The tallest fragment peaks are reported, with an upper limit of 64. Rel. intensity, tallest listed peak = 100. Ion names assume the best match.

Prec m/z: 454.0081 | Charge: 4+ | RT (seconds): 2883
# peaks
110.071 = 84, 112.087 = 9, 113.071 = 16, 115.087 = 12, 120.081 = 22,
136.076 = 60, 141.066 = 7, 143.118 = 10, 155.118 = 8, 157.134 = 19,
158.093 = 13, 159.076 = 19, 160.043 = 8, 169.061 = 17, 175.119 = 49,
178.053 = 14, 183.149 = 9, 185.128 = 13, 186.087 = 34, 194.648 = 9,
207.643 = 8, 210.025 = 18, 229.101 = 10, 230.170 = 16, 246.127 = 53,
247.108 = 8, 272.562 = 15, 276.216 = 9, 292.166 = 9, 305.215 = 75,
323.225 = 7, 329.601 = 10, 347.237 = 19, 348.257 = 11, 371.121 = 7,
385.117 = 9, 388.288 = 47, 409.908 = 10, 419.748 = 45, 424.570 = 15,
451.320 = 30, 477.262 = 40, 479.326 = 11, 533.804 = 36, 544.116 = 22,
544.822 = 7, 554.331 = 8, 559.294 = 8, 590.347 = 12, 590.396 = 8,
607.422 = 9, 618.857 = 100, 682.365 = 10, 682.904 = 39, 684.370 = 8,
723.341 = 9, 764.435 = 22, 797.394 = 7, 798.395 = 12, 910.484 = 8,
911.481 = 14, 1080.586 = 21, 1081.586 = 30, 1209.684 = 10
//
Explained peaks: 175.119 is y1 +R; 607.422 is y2 +K(tmtpro); 158.093 is y1-NH3; 590.396 is y2-NH3; 246.127 is a2; 110.071 is immonium H; 112.087 is immonium R-NH3; 305.215 is tag ion
Proposed peptides: {"C(cam)LALATHDNPLK(tmtpro)R": "doubtful, 30%", "other": "leaning, 70%"}
Neutral mass: 1812.003 Da

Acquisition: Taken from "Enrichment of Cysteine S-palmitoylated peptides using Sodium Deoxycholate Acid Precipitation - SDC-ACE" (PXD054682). Species listed for the study: Acyrthosiphon pisum and Mus musculus. The sample: material: tissue membrane protein fraction (pooled TMT mix of six tissues); tmt channels: kidney, heart, brain, liver, brown adipose tissue, white adipose tissue (2 replicates each), tissue mixture; extract: SDC-ACE enriched de-palmitoylated peptides; method: TMTpro labelling, high pH RP fractionation, Orbitrap Exploris 480, HCD; fraction: high pH fraction 05. The peptides result from digestion with trypsin. Fragmentation method: HCD.